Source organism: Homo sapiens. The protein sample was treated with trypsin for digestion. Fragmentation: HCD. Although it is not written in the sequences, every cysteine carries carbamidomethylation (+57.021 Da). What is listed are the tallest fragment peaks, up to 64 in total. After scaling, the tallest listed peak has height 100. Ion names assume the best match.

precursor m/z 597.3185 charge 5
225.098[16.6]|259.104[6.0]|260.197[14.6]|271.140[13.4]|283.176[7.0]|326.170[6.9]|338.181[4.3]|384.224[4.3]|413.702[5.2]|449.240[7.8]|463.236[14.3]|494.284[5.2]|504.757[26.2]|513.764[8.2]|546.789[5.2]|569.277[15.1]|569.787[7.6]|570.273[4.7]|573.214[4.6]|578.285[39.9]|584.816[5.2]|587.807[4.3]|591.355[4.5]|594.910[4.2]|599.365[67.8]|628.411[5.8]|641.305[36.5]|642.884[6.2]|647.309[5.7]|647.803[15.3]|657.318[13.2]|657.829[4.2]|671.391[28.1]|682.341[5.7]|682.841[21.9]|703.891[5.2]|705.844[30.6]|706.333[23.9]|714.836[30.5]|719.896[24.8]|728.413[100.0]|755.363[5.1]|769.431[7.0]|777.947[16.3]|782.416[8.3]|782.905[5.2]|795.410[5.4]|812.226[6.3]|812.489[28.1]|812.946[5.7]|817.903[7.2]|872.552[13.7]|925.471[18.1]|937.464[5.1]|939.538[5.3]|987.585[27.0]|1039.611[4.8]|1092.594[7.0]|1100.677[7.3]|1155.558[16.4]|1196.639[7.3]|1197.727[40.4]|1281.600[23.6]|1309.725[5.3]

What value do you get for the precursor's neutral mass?
By the relation M = (m/z − 1.00728) × 5, M is 2981.556 Da.

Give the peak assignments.
y2 +LK (260.20), y7 (872.55), y8 +D (987.59), y9 +I (1100.68), y10 +P (1197.73), y10^2 (599.37), y11^2 +S (642.88), y12^2 +G (671.39), y13^2 +N (728.41), y14^2 +V (777.95), b2 +SH (225.10), b3 +L (338.18), b4 +R (494.28), b7^2 +QM(ox)G (413.70), b8 +V (925.47), b8^2 (463.24), b9^2 +T (513.76), b10 +E (1155.56), b10^2 (578.29), b12^2 +WS (714.84), y13-17^2 (719.90), y14-17^2 (769.43), y15-17^2 (812.95), b9-18^2 (504.76), b10-18^2 (569.28), b12-18^2 (705.84), b12-17^2 (706.33), b13-18^2 (755.36), int NGS (259.10), int VNG (271.14), int PID (326.17)

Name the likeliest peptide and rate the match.
SHLRQM(ox)GVTEWSVNGSPIDTLREILK
Confidence: 99%

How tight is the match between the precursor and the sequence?
The m/z calculates to 597.3151, so the error is +5.6 ppm.

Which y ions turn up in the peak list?
y2, y7, y8, y9, y10, y11, y12, y13 and y14.